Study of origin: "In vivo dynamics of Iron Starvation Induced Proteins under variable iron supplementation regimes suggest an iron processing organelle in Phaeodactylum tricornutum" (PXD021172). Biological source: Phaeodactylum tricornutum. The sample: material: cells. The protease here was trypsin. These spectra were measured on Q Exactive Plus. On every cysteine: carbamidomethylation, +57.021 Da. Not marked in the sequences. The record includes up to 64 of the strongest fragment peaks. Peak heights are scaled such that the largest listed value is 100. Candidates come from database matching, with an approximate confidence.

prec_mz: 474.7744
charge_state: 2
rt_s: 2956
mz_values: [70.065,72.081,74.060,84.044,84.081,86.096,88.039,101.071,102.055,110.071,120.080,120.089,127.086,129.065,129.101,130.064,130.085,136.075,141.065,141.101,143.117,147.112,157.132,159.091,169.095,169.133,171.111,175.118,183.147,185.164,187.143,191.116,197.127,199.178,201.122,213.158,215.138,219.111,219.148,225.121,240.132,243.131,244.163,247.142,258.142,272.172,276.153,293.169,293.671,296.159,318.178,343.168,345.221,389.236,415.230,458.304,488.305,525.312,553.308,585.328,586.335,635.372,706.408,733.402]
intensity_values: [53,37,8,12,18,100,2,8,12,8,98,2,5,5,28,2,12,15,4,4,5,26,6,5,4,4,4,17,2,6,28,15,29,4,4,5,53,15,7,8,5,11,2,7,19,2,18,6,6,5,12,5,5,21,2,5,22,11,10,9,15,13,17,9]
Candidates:
  ELAFVLEK (99%)
Formula: C45H73N9O13
Calculated mass: 947.5328 Da
Error: +1.5 ppm
Backbone bonds with an ion: 6 of 7
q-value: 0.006
Organism: Phaeodactylum tricornutum
Neutral mass: 947.534 Da
Order not shown by the fragments: E1-L2
Fragment annotation: 72.08 = immonium V, 84.04 = immonium E-18, 84.08 = immonium K-17, 86.10 = immonium L/I, 102.06 = a_1, 120.08 = immonium F, 129.10 = y_1-18, 130.09 = y_1-17, 147.11 = y_1, 185.16 = internal VL-28, 191.12 = internal AF-28, 213.16 = internal VL, 215.14 = a_2, 219.11 = internal AF, 219.15 = internal FV-28, 225.12 = b_2-18, 243.13 = b_2, 247.14 = internal FV, 258.14 = y_2-18, 276.15 = y_2, 296.16 = b_3-18, 318.18 = internal AFV, 389.24 = y_3, 488.31 = y_4, 635.37 = y_5, 706.41 = y_6